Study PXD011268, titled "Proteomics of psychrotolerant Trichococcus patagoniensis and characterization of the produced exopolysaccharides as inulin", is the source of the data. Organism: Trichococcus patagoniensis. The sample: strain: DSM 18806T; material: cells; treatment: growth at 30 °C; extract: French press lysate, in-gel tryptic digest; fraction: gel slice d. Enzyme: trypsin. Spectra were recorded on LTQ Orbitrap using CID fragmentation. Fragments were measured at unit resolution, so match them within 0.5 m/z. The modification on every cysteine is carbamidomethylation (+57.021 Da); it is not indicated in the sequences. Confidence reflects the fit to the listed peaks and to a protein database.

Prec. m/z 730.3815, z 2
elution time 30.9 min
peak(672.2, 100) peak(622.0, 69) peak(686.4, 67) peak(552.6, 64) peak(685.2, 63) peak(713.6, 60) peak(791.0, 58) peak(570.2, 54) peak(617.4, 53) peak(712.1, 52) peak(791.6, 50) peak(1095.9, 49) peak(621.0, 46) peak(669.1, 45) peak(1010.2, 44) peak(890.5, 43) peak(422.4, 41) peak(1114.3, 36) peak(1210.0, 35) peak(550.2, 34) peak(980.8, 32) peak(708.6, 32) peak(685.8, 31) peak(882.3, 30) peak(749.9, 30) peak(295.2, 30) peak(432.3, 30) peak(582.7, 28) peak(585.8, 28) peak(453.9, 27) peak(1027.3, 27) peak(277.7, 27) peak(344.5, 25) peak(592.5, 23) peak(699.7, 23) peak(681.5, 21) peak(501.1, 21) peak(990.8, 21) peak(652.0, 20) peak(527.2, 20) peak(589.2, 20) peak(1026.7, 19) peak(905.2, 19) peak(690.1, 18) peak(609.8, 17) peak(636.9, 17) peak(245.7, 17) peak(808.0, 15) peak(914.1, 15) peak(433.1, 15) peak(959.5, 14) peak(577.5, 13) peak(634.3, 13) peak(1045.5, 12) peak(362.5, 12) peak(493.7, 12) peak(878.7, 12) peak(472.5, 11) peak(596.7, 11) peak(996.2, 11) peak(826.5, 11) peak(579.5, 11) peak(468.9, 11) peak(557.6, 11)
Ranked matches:
1. NNDLLVSSALSGNR (confidence 99%)
Modified residues: none
Precursor mass error: +4.0 ppm
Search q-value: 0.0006
Protein match: Aconitate hydratase (C8U37_101223, A0A2T5IRD3)
Protein positions: 529-542
Precursor neutral mass: 1458.748 Da
Residues the ladder does not order: N1-L5, A9-L10, S11-R14
Ions assigned: b5 (570.2); y6 (617.4); b6 (669.1); y8 (791.6); b8-NH3 (826.5); y9 (890.5); b10 (1027.3)